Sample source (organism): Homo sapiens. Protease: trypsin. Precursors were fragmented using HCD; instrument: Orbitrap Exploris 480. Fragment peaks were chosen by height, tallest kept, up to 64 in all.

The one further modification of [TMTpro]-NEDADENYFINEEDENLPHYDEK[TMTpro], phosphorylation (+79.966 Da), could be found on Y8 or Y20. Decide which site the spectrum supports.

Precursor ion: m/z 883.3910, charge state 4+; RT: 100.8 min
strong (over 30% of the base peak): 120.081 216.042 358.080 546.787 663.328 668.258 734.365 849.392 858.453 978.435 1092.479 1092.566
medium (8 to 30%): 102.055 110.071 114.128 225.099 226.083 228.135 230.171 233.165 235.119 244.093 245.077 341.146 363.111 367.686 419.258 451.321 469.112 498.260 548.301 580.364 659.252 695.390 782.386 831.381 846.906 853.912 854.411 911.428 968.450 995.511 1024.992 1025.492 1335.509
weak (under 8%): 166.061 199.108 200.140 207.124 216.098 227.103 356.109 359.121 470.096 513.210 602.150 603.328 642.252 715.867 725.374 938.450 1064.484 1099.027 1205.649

The site is Y8, that is, [TMTpro]-NEDADENY[Phospho]FINEEDENLPHYDEK[TMTpro]. The evidence from y6++ at 546.787, y4+ at 858.453 and y6+ at 1092.566 fits Y8 and not Y20.

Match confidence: high, 99%
Ion assignments: 1092.566 [y6+]; 849.392 [b5+]; 216.042 [immonium Y(ph)]; 120.081 [immonium F]; 663.328 [b3+]; 978.435 [b6+]; 546.787 [y6++]; 734.365 [b4+]; 858.453 [y4+]; 358.080 [int NY[Phospho]]; 1092.479 [b7+]; 968.450 [y13++]; 695.390 [y3+]; 235.119 [int PH]; 245.077 [int ED]; 995.511 [y5+]; 1335.509 [b8+]; 580.364 [y2+]; 244.093 [int EN]; 548.301 [b2+]; 451.321 [y1+]; 226.083 [int EN-H2O]; 419.258 [b1+]; 498.260 [y5++]; 1025.492 [y14++ iso1]; 102.055 [immonium E]; 110.071 [immonium H]; 782.386 [y10++]; 831.381 [b5-H2O+]; 911.428 [y12++]; 1024.992 [y14++]; 228.135 [int IN]; 846.906 [y11++]; 359.121 [int DEN]; 642.252 [int PHYDE]; 200.140 [int IN-CO]; 216.098 [int EN-CO]; 513.210 [int PHYD]; 715.867 [y9-H2O++]; 207.124 [int PH-CO]; 602.150 [int DENY[Phospho]]; 1205.649 [y7+]; 1064.484 [a7+]; 603.328 [y7++]